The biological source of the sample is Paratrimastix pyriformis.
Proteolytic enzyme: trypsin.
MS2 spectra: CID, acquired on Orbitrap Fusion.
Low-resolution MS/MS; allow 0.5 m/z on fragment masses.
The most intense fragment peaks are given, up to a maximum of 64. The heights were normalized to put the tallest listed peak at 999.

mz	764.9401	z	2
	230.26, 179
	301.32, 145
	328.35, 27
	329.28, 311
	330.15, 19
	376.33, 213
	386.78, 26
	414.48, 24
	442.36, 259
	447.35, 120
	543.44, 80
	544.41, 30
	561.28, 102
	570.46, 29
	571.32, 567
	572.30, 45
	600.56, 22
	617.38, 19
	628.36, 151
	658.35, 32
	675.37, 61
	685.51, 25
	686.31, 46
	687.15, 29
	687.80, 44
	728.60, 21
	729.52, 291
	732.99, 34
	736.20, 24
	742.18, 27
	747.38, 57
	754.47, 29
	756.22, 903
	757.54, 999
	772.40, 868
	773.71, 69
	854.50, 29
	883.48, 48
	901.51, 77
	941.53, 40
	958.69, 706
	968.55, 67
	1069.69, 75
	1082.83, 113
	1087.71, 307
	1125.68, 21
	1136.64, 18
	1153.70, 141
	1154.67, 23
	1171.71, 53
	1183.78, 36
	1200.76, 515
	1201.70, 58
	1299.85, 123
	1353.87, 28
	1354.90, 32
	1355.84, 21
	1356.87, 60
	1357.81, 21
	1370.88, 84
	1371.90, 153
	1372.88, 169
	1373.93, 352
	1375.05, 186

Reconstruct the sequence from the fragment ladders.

The 2+ precursor ion, m/z 764.9401, has neutral mass 1527.866 Da.

Here is the y series, read from the C-terminus and starting from water plus a proton (19.018):
y1 376.33: +357.31 = K(+229.16)
y2 447.35: +71.02 = A
y3 561.28: +113.93 = N
y4 675.37: +114.09 = N
y5 772.40: +97.03 = P
y6 901.51: +129.11 = E
y7 958.69: +57.18 = G
y8 1087.71: +129.02 = E
y9 1200.76: +113.05 = L/I
From the last y ion to the intact peptide (MH+): 328.11 = V with the terminal +229.16

Start at 1.007 (a proton) and follow the b series from the N-terminus:
b1 329.28: +328.27 = V with the terminal +229.16
b2 442.36: +113.08 = L/I
b3 571.32: +128.96 = E
b4 628.36: +57.04 = G
b5 757.54: +129.18 = E
b6 854.50: +96.96 = P
b7 968.55: +114.05 = N
b8 1082.83: +114.28 = N
b9 1153.70: +70.87 = A
(MH+ - H2O) less the final b ion: 357.16 = K(+229.16)

[TMT6plex]-VLEGEPNNAK[TMT6plex], calculated mass 1527.866 Da, is the peptide that was matched. The mass differences alone cannot distinguish L from I.

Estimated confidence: 0.99
Peak labels:
m/z 376.33: y1
m/z 447.35: y2
m/z 561.28: y3
m/z 675.37: y4
m/z 772.40: y5
m/z 386.78: y5^2
m/z 901.51: y6
m/z 958.69: y7
m/z 1087.71: y8
m/z 1200.76: y9
m/z 329.28: b1
m/z 442.36: b2
m/z 571.32: b3
m/z 628.36: b4
m/z 757.54: b5
m/z 854.50: b6
m/z 968.55: b7
m/z 1082.83: b8
m/z 1153.70: b9
m/z 658.35: y4-NH3
m/z 754.47: y5-H2O
m/z 883.48: y6-H2O
m/z 941.53: y7-NH3
m/z 1069.69: y8-H2O
m/z 1183.78: y9-NH3
m/z 1136.64: b9-NH3
m/z 301.32: a1
m/z 414.48: a2
m/z 600.56: a4
m/z 729.52: a5
m/z 1125.68: a9
m/z 543.44: a3 or y3-H2O
m/z 756.22: prec-H2O^2
m/z 572.30: b3 13C
m/z 1154.67: b9 13C
m/z 1201.70: y9 13C